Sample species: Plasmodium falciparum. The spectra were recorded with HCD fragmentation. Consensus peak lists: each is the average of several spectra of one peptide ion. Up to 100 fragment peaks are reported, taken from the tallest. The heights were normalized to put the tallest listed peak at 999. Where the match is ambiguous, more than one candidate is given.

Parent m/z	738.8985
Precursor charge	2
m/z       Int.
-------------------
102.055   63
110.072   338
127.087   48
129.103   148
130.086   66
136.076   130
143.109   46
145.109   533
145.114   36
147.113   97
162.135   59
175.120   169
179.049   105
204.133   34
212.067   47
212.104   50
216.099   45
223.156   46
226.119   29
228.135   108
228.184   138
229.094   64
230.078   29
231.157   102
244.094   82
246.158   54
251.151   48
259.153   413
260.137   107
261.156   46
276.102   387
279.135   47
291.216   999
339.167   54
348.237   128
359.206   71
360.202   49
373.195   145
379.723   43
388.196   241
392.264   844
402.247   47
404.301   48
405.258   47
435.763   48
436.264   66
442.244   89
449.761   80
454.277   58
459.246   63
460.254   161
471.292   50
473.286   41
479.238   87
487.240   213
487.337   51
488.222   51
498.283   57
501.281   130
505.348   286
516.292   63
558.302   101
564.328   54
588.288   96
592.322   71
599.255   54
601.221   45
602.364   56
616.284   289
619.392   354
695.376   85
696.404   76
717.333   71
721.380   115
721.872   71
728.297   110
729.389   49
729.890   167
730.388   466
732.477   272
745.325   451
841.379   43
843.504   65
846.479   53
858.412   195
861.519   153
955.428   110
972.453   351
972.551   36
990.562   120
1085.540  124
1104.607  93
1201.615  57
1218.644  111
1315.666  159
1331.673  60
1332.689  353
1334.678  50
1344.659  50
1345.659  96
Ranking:
1) (itraq4)-NNNEELNITK(itraq4)	99%
Modifications: an iTRAQ 4-plex tag on the N-terminus and an iTRAQ 4-plex tag on K10
Peak assignments: 291.216 y1, 392.264 y2, 505.348 y3, 619.392 y4, 732.477 y5, 861.519 y6, 990.562 y7, 1104.607 y8, 1218.644 y9, 259.153 b1, 373.195 b2, 487.240 b3, 616.284 b4, 745.325 b5, 858.412 b6, 972.453 b7, 1085.540 b8, 487.337 y3-H2O, 602.364 y4-NH3, 843.504 y6-H2O, 972.551 y7-H2O, 1201.615 y9-NH3, 599.255 b4-NH3, 728.297 b5-NH3, 841.379 b6-NH3, 955.428 b7-NH3, 231.157 a1, 459.246 a3, 588.288 a4, 717.333 a5, 729.890 parent-H2O++, 730.388 parent-NH3++, 216.099 internal NE-CO, 228.135 internal LN, 229.094 internal NN, 244.094 internal NE, 102.055 Imm-E, 145.109 intact tag